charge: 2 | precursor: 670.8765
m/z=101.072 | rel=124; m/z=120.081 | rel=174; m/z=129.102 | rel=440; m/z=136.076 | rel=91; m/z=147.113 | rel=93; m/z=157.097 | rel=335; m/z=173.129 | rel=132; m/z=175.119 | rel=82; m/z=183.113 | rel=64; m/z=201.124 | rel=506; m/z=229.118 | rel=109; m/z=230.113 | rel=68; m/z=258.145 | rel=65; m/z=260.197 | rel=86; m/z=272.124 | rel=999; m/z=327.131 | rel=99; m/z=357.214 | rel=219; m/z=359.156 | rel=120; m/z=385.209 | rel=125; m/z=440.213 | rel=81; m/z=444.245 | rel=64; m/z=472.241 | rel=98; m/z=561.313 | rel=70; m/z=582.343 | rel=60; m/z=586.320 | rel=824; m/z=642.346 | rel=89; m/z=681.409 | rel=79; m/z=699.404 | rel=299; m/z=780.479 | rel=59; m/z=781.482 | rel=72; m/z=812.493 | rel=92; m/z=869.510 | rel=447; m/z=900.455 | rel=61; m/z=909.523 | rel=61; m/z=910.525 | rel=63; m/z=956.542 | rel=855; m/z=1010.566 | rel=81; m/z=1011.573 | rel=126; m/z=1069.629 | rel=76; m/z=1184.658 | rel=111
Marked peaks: b3 (272.124), y9 (956.542), y5 (586.320), internal IS (201.124), y8 (869.510), a2 (129.102), b2 (157.097), y6 (699.404), y3-H2O (357.214), internal IS-CO (173.129), b4 (385.209), y11 (1184.658), internal DI (229.118), internal PND (327.131), b5 (472.241), y1 (147.113), y7 (812.493), b7 (642.346), y2 (260.197), internal LPND (440.213), y10 (1069.629), internal ISG (258.145), a5 (444.245), internal IS-H2O (183.113)
Proposed peptide: GVDISGLLPNDLK
Probability: 0.99
Modifications: none; Precursor mass error: +2.8 ppm; Matched intensity: 82%; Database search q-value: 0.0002; Protein match: Uncharacterized protein (WBGene00109242, A0A2A6BKA6); Protein's organism: Pristionchus pacificus; Observed mass: 1339.738 Da; Order not shown by the fragments: G1-V2, P9-D11

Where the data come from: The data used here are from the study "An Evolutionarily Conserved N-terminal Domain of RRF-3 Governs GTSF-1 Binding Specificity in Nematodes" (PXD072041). Species listed for the study: Caenorhabditis briggsae and Pristionchus pacificus. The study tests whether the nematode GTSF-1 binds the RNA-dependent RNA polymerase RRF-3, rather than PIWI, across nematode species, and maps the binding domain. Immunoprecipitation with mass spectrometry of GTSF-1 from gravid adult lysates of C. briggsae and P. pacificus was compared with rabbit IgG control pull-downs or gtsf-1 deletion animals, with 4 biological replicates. The sample: material: whole animals (gravid adults); genotype: wild type; treatment: IgG control (rabbit IgG); time: adult; extract: immunoprecipitation. Digestion of the proteins employed trypsin. MS2 spectra: HCD, acquired on Q Exactive Plus.